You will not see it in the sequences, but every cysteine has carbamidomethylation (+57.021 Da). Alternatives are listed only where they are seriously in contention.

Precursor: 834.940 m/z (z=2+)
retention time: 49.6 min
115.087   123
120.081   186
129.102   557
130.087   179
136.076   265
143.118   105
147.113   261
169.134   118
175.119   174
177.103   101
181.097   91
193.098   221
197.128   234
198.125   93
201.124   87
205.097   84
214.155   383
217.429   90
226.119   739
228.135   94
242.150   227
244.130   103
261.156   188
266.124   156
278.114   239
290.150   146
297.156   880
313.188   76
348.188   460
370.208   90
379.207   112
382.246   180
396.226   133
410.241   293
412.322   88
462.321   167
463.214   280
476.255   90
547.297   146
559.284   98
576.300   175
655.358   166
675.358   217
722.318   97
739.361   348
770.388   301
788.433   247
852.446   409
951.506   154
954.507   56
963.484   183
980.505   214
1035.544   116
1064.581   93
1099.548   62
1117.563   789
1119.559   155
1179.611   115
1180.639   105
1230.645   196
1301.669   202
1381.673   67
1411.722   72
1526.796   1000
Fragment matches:
- y1, 147.113
- y2, 261.156
- y3, 348.188
- y4, 463.214
- y5, 576.300
- y6, 739.361
- y7, 852.446
- y8, 980.505
- y9, 1117.563
- y9 2+, 559.284
- y10, 1230.645
- y11, 1301.669
- y13, 1526.796
- b9 2+, 547.297
- y1-H2O, 129.102
- y1-NH3, 130.087
- y2-NH3, 244.130
- y8-NH3, 963.484
- y9-H2O, 1099.548
- y12-H2O, 1411.722
- a1, 115.087
- int PQ-CO, 198.125
- int QL-CO, 214.155
- int PQ, 226.119
- int QL, 242.150
- int HQ, 266.124
- int PQA, 297.156
- int QAI, 313.188
- int IHQ, 379.207
- int PQAI, 410.241
- int PQAIHQ, 675.358
- immonium Y, 136.076
Peptide call: (+43.01)-VPQAIHQLYLDSNK
How sure: very likely
Monoisotopic mass: 1667.8631 Da
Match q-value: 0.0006
Protein's organism: Mus musculus
Order not shown by the fragments: P2-Q3

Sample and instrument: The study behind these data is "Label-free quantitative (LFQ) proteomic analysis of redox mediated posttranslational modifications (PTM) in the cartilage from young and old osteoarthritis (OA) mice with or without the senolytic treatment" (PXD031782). Source species: Mus musculus. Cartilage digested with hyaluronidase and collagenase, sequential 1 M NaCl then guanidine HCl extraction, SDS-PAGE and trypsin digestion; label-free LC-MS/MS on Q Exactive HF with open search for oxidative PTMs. Experimental condition: strain: C57BL/6; material: knee joint cartilage; health: osteoarthritis (anterior cruciate ligament transection). The protease here was trypsin. Data acquired on Q Exactive HF.